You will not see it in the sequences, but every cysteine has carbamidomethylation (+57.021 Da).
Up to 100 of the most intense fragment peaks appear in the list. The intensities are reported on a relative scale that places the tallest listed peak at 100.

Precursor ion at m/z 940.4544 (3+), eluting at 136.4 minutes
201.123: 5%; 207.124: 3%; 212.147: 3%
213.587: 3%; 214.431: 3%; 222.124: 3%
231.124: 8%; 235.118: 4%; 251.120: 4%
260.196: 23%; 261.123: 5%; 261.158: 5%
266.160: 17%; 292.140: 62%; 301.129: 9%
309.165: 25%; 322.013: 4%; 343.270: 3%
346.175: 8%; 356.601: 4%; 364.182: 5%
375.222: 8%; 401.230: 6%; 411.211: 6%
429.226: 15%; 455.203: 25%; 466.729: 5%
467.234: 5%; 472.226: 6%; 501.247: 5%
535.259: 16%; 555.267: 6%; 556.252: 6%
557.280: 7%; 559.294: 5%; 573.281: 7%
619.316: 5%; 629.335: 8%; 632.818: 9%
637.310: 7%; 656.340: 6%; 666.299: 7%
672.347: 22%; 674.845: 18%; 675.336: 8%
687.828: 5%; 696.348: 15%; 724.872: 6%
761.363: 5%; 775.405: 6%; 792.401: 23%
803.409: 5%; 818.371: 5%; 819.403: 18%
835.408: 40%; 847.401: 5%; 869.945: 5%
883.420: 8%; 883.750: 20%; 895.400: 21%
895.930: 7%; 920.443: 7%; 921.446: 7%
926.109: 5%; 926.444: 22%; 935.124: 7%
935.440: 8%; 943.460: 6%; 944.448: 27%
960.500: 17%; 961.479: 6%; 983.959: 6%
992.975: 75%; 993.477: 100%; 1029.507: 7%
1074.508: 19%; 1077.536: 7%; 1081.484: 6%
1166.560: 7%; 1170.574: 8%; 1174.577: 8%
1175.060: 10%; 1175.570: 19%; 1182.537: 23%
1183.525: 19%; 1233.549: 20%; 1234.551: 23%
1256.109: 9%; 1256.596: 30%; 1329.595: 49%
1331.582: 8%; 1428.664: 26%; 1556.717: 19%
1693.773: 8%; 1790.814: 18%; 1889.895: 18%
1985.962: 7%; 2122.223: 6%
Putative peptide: [+43.0058]-KHYTVYPPPHQVFTWTQMCDIK 99%
Chemical formula: C130H187N33O34S2; Precursor error: +1.9 ppm; Matched intensity: 66%; Observed mass: 2818.341 Da; Residues whose order the peaks leave open: T16-Q17, I21-K22
Matched peaks: 201.123: TV internal; 207.124: PH-CO internal; 235.118: PH internal; 260.196: y2; 261.123: YP internal; 292.140: b2-NH3; 301.129: HY internal; 309.165: b2; 375.222: y3; 429.226: PPPH internal; 455.203: b3-NH3; 466.729: b7++; 467.234: b7++ M+1; 472.226: b3; 501.247: HYTV internal; 535.259: y4; 555.267: b4-H2O; 556.252: b4-NH3; 557.280: PPPHQ internal; 573.281: b4; 666.299: y5; 672.347: b5; 687.828: b11-NH3++; 696.348: b11++; 818.371: b6-NH3; 819.403: b13++; 835.408: b6; 847.401: y13++; 869.945: b14++; 883.420: y21+++; 883.750: y21+++ M+1; 895.400: y7; 895.930: y14++; 935.440: y15-H2O++; 944.448: y15++; 983.959: y16-H2O++; 992.975: y16++; 993.477: y16++ M+1; 1029.507: b8; 1074.508: y17++; 1077.536: b17++; 1081.484: y8; 1174.577: y19++; 1182.537: y9; 1256.109: y20++; 1329.595: y10; 1428.664: y11; 1556.717: y12; 1693.773: y13; 1790.814: y14

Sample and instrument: Sample from Homo sapiens. Protease used: trypsin. Fragment ions were generated by HCD.